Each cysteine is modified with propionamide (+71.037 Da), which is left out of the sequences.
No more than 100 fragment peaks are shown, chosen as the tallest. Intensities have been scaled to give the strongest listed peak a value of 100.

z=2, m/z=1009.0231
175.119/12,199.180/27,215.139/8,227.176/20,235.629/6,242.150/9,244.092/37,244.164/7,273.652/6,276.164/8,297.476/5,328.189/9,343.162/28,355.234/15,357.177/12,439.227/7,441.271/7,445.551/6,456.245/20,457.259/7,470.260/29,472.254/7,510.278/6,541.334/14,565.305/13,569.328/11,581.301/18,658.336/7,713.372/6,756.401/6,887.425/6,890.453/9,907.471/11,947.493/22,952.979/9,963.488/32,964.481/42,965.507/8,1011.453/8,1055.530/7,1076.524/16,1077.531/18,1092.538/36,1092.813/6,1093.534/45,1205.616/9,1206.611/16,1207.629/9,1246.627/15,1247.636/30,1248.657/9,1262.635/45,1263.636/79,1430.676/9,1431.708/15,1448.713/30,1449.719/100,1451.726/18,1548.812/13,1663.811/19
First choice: LIQDVWGIEGP[+15.9949]IDAAFTR (prob. 0.50)
Measured neutral mass: 2016.032 Da
Interpreted peaks: y1 (175.119); a2 (199.180); b2 (227.176); y2 (276.164); int QDV (343.162); b3 (355.234); int IQD (357.177); int IQDV (456.245); b4 (470.260); a5 (541.334); y5 (565.305); b5 (569.328); y16-NH3 2+ (887.425); y9 (963.488); y10 (1092.538); y10 isotope (1093.534); y11 (1205.616); b11-H2O (1206.611); y12 (1262.635); y13 (1448.713)

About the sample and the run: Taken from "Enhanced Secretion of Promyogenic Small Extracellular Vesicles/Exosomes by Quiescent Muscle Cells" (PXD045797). Sampled organism(s): Mus musculus. Sample details: strain: C2C12A2 myoblast subclone; material: small extracellular vesicles (exosomes) from culture supernatant; extract: ultracentrifugation exosome pellet, SDS-PAGE in-gel trypsin digest. The enzyme used for digestion was trypsin. Measured on Orbitrap Exploris 240 (HCD).